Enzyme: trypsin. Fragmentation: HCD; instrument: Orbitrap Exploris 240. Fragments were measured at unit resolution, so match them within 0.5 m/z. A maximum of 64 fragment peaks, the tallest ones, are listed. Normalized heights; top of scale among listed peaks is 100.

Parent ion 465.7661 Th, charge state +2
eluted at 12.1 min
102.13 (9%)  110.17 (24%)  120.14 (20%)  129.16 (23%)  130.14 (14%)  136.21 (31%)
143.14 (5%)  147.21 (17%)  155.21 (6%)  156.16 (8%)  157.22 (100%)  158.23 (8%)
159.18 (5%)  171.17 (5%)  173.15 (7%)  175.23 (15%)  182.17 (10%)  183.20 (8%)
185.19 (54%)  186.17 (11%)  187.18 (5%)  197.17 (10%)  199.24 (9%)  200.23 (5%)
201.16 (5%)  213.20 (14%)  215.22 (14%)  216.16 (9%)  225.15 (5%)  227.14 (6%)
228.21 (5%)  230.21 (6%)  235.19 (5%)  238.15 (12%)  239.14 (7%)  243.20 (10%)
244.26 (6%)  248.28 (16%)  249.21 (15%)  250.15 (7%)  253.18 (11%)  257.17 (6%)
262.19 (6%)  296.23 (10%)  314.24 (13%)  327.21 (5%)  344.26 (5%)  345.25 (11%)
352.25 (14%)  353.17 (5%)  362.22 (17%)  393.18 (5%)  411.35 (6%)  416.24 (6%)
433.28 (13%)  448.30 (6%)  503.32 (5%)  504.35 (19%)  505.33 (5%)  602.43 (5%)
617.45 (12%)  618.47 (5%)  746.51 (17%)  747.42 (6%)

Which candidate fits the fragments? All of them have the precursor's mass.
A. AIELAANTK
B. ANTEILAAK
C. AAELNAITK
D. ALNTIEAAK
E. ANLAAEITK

(A)
Matched b and y ions stand at 9 for A, 4 for B, 4 for C, 3 for D and 3 for E.

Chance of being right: 0.99
Interpreted peaks:
* 157.22 = a2
* 185.19 = b2
* 129.16 = y1-H2O
* 504.35 = y5
* 362.22 = y3
* 147.21 = y1
* 746.51 = y7
* 248.28 = y2
* 314.24 = b3
* 433.28 = y4
* 617.45 = y6
* 345.25 = y3-NH3
* 296.23 = b3-H2O
* 416.24 = y4-NH3
* 230.21 = y2-H2O
* 747.42 = y7 iso1
* 344.26 = y3-H2O
* 505.33 = y5 iso1
* 618.47 = y6 iso1